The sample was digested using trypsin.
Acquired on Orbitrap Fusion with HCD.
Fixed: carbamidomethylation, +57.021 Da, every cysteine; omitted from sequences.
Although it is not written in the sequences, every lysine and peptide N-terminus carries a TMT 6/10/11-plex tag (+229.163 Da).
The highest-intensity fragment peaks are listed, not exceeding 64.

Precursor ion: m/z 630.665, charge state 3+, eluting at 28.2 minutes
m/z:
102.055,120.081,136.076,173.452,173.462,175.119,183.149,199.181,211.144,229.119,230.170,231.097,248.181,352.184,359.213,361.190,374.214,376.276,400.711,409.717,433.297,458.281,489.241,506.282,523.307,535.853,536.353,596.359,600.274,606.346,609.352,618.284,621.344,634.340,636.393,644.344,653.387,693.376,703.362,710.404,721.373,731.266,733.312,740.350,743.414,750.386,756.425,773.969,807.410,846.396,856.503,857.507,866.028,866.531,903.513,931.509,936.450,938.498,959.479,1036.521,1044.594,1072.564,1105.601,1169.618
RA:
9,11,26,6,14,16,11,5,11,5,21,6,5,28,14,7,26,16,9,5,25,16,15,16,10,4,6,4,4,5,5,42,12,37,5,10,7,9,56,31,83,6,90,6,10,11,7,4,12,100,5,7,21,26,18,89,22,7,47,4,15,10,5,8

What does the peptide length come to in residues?
Peptide length = 14 residues.

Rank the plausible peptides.
EFQSPLILDEDQAR (99%)

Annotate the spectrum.
102.055	Imm-E
120.081	Imm-F
175.119	y1
183.149	int PL-CO
211.144	int PL
229.119	int LD
230.170	cleaved tag
359.213	b1
374.214	y3
489.241	y4
506.282	b2
600.274	y5-H2O
606.346	a3
618.284	y5
634.340	b3
693.376	a4
703.362	b4-H2O
721.373	b4
733.312	y6
846.396	y7
903.513	a6
931.509	b6
959.479	y8
1044.594	b7
1072.564	y9
1169.618	y10

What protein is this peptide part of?
UDP-N-acetylhexosamine pyrophosphorylase-like protein 1 (UAP1L1, Q3KQV9), residues 487 to 500.

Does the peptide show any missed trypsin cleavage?
There are none.

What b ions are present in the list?
b1, b2, b3, b4, b6 and b7.